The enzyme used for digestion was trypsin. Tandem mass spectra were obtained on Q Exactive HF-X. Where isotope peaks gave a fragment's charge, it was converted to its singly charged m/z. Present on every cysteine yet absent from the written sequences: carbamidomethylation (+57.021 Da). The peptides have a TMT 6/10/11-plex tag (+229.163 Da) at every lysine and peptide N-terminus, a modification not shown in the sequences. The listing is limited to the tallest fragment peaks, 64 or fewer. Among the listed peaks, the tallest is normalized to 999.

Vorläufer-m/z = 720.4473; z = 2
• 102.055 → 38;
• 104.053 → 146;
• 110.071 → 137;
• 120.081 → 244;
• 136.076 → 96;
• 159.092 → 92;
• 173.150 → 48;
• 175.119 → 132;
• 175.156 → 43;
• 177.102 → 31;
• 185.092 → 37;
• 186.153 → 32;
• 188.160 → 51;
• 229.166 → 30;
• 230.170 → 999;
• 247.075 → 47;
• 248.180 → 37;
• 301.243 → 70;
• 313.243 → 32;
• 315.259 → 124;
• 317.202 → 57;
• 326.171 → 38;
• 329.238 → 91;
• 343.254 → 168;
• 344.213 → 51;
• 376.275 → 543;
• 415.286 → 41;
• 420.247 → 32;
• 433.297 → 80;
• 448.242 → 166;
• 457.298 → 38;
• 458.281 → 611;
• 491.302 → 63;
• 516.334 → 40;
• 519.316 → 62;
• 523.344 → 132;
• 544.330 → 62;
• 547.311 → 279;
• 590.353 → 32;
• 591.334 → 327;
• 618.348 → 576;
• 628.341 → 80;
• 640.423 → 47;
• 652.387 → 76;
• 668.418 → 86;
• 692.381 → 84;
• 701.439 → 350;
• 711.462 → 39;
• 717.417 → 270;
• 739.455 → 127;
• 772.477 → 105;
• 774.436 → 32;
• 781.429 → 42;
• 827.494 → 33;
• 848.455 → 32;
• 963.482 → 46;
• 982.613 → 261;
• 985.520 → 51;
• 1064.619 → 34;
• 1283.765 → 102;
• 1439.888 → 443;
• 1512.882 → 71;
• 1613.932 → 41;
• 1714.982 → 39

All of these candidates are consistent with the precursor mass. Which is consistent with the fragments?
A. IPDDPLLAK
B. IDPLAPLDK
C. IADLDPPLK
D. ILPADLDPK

Option B.

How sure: 0.99
Fragment matches: 376.275 [y1], 491.302 [y2], 701.439 [y4], 772.477 [y5], 982.613 [y7], 343.254 [b1], 458.281 [b2], 668.418 [b4], 739.455 [b5], 1064.619 [b8], 315.259 [a1], 640.423 [a4], 711.462 [a5], 1439.888 [parent], 326.171 [int DPL], 230.170 [intact tag]